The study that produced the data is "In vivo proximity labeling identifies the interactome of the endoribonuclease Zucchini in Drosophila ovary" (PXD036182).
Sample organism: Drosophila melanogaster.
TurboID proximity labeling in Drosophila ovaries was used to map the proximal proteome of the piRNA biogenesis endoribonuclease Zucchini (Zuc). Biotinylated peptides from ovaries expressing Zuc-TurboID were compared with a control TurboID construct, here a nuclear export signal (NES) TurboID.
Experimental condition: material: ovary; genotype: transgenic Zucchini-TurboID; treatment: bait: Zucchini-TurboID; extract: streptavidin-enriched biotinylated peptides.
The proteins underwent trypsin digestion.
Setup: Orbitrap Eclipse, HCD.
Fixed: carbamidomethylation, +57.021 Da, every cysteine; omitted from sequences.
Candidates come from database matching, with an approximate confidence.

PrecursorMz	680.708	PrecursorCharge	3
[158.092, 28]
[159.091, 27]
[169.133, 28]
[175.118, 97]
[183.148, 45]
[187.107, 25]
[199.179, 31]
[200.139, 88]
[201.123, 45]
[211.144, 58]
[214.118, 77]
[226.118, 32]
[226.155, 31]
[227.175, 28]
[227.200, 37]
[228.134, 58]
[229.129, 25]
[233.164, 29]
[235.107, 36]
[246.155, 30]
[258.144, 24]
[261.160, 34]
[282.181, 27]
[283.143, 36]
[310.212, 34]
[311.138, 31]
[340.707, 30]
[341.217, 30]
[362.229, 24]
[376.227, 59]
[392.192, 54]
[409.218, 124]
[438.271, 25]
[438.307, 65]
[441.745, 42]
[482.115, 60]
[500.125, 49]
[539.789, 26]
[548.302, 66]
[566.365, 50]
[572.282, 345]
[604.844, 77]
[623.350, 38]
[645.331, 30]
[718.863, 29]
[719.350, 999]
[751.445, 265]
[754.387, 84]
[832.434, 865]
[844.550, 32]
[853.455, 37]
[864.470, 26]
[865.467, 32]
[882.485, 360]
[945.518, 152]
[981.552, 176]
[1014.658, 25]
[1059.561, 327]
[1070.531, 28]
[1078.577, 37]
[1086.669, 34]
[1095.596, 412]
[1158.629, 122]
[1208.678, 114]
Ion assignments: 175.12 = y1 +R, 246.16 = y2 +A, 409.22 = y3 +Y, 572.28 = y4 +Y, 719.35 = y5 +F, 832.43 = y6 +L, 945.52 = y7 +I, 1059.56 = y8 +N, 1158.63 = y9 +V, 226.16 = b2 +KP, 438.31 = b4 +LV, 566.37 = b5 +Q, 340.71 = b6++ +N, 751.45 = b7 +A, 376.23 = b7++, 882.49 = b8 +M, 441.75 = b8++, 981.55 = b9 +V, 1095.60 = b10 +N, 548.30 = b10++, 1208.68 = b11 +I, 604.84 = b11++, 158.09 = y1-NH3, 229.13 = y2-NH3, 392.19 = y3-NH3, 211.14 = b4-NH3++, 864.47 = b8-H2O, 1078.58 = b10-NH3, 539.79 = b10-NH3++, 199.18 = int. IL-CO, 200.14 = int. VQ-CO, 214.12 = int. VN, 227.18 = int. IL, 228.13 = int. VQ, 233.16 = int. LF-CO, 235.11 = int. YA, 261.16 = int. LF, 283.14 = int. FY-CO, 310.21 = int. PLV, 311.14 = int. FY, 341.22 = int. LVQ, 438.27 = int. PLVQ, 623.35 = int. PLVQNA
Top candidate: KPLVQNAMVNILFYYAR
Conf.: 0.99
Calculated monoisotopic mass: 2039.1026 Da | Share of listed intensity explained: 88% | Cleavages seen: 14 of 16 | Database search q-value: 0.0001 | Neutral mass: 2039.102 Da | Order taken from the database: K1-P2, L3-V4